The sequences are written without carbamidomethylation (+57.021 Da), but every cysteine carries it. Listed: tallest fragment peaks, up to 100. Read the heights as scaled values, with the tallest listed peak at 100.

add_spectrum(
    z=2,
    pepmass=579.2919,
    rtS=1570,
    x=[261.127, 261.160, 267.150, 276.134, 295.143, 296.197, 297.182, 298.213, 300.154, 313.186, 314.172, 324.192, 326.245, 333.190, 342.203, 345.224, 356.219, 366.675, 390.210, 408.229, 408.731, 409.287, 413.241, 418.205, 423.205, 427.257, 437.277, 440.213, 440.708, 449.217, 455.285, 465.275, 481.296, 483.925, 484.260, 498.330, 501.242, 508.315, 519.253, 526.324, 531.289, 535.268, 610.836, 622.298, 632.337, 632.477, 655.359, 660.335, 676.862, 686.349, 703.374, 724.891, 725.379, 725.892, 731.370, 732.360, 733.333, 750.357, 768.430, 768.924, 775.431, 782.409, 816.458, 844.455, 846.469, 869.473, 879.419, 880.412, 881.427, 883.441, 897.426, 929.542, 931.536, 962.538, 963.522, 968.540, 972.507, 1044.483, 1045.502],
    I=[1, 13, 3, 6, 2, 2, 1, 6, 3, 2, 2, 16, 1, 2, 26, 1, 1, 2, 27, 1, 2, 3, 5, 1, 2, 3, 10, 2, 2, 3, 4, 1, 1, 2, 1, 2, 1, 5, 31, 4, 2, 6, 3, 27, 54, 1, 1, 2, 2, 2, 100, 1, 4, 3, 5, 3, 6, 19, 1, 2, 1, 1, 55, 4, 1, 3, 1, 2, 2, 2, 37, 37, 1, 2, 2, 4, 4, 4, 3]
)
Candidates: {"LFFQSSCLR": "confident, 99%"}
Molecular formula: C52H80N14O14S; Precursor mass error: -0.6 ppm; Share of listed intensity explained: 19%; Organism: Myxococcus xanthus; Residues the ladder does not order: L1-F2, S6-R9
Matched peaks: 261.160 b2; 366.675 y6-H2O++; 408.229 b3; 423.205 internal-FFQ; 440.213 y7-H2O++; 449.217 y7++; 535.268 y4; 622.298 y5; 733.333 y6-NH3; 750.357 y6; 879.419 y7-H2O; 897.426 y7
Another precursor seems to contribute: EVLLALEGSAR, 2+, precursor 579.33. Ions: 333.190 y3; 342.203 b3; 390.210 y4; 455.285 b4; 519.253 y5; 526.324 b5; 632.337 y6; 703.374 y7; 816.458 y8; 929.542 y9

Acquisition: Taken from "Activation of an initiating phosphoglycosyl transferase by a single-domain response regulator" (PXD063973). The sample is from Myxococcus xanthus DK 1622. Sample conditions: strain: DK1622 background; material: cells. Peptides were generated by digestion with trypsin. The instrument was Orbitrap Exploris 480, and the fragmentation method was HCD.